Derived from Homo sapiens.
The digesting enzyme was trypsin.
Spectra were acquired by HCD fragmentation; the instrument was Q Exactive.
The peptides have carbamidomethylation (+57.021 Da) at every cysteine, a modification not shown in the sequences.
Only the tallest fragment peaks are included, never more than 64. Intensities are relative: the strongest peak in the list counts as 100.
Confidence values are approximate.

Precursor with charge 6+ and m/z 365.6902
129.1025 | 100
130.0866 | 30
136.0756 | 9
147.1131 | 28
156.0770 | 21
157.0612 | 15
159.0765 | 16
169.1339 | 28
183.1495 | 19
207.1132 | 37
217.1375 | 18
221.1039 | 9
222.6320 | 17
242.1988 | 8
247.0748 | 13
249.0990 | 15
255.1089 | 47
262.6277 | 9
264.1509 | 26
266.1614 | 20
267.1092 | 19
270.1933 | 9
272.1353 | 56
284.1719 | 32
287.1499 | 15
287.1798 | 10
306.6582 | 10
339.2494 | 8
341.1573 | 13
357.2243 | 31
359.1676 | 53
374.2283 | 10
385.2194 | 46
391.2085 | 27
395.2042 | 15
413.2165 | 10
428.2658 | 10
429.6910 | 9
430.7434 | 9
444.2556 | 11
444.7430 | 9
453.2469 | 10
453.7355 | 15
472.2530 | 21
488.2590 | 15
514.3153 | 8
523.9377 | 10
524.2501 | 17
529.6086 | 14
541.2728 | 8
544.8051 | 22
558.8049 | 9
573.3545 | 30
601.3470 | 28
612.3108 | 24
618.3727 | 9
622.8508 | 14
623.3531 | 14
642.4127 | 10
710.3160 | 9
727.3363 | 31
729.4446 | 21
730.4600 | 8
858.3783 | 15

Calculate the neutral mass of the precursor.
With 1.00728 as the proton mass, (m/z − 1.00728) × 6 = 2188.098 Da.

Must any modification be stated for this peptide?
No reportable modification.

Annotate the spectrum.
y1 +K: 147.1131
y2 +H: 284.1719
y3 +E: 413.2165
y3++: 207.1132
y4 +Q: 541.2728
y5 +A: 612.3108
y5++: 306.6582
y6 +D: 727.3363
y7 +M: 858.3783
y7++: 429.6910
y13+++: 529.6086
b3 +SDR: 359.1676
b4 +L: 472.2530
b12+++: 488.2590
y1-H2O: 129.1025
y1-NH3: 130.0866
y2-H2O: 266.1614
y3-H2O: 395.2042
y4-NH3: 524.2501
y4-NH3++: 262.6277
y6-NH3: 710.3160
b3-H2O: 341.1573
a4: 444.2556
int(DRL): 385.2194
int(SFR): 391.2085
int(FRPI): 514.3153

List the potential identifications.
SDRLMSFRPIKMDAQEHK
Reliability: firm
Could also be: none

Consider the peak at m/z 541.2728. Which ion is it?
The ion at m/z 541.2728 is y4, corresponding to the last 4 residues (QEHK), charge 1+.

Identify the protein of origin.
Beta-crystallin B1 (CRYBB1, P53674), residues 133 to 150.